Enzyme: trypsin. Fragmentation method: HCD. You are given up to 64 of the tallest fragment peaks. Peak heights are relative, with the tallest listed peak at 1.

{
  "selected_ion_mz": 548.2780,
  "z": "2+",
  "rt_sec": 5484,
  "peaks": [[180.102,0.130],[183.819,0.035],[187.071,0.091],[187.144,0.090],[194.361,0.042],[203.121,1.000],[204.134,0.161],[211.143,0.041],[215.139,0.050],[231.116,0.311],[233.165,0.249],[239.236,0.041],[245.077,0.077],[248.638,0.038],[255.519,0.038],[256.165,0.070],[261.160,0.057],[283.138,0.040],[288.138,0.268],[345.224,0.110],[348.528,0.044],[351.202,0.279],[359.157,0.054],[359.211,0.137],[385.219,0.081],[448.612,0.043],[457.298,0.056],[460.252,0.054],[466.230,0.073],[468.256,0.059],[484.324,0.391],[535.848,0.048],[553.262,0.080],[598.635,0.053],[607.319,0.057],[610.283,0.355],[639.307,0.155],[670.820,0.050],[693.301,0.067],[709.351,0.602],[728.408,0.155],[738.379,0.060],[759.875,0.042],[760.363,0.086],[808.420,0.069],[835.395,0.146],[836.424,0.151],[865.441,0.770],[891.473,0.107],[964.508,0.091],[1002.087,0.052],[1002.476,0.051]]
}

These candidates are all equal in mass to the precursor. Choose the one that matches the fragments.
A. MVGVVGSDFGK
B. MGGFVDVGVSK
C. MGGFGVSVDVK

Choice A, MVGVVGSDFGK.

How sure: almost certain, 99%
Fragment annotation:
mz,ion
204.134,y_2
351.202,y_3
466.230,y_4
553.262,y_5
610.283,y_6
709.351,y_7
808.420,y_8
865.441,y_9
964.508,y_10
231.116,b_2
288.138,b_3
203.121,a_2
256.165,internal-VGV
359.157,internal-VGSD